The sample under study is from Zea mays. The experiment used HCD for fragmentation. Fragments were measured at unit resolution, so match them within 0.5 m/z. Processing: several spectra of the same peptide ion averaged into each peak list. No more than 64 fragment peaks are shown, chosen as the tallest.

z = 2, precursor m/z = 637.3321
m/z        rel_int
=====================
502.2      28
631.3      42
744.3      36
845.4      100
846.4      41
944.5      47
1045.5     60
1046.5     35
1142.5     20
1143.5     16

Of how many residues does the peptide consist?
11 residues.

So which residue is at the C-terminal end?
R, arginine.

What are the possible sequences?
MPTVTIEQAQR (99%)

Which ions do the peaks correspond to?
502.2,y4
631.3,y5
744.3,y6
845.4,y7
944.5,y8
1045.5,y9
1142.5,y10
846.4,y7 13C
1046.5,y9 13C
1143.5,y10 13C